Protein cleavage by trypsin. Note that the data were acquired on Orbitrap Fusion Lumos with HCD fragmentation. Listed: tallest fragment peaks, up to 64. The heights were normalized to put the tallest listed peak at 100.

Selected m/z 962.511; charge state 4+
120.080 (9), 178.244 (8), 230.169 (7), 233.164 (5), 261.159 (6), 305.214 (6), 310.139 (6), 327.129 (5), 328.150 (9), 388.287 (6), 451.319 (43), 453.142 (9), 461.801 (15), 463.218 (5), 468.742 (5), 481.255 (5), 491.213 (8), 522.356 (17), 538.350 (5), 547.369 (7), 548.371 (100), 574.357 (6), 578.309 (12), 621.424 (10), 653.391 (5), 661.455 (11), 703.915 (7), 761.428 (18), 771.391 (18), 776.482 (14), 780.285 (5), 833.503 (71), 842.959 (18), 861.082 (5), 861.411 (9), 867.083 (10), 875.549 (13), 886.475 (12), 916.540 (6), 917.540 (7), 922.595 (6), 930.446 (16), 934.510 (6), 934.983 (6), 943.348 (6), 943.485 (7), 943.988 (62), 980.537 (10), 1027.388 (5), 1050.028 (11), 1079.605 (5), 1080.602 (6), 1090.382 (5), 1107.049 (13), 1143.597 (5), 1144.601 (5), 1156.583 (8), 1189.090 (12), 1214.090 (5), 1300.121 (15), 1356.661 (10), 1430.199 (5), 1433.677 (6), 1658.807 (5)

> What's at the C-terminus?
K = lysine.

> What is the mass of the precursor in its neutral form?
3846.015 Da. Working: subtract the proton mass 1.00728 from the m/z, then multiply by 4.

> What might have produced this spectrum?
[TMTpro]-QGK[TMTpro]PQSATDYSDPDNVDDGLFIVDIPK[TMTpro] (almost certain, 99%)

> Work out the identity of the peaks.
451.319 y1 | 548.371 y2 | 661.455 y3 | 776.482 y4 | 875.549 y5 | 922.595 b3 | 461.801 b3(2+) | 574.357 b5(2+) | 653.391 b7(2+) | 703.915 b8(2+) | 761.428 b9(2+) | 842.959 b10(2+) | 886.475 b11(2+) | 943.988 b12(2+) | 1050.028 b14(2+) | 1107.049 b15(2+) | 1156.583 b16(2+) | 1214.090 b17(2+) | 1300.121 b19(2+) | 1356.661 b20(2+) | 1430.199 b21(2+) | 934.983 b12-18(2+) | 233.164 int LF-28 | 261.159 int LF | 327.129 int PDN | 120.080 imm. F | 305.214 whole tag

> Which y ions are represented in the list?
y1, y2, y3, y4 and y5.

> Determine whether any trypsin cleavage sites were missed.
None were missed.

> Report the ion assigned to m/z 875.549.
m/z 875.549 is assigned as y5, that is, the last 5 residues (VDIPK), charge 1+.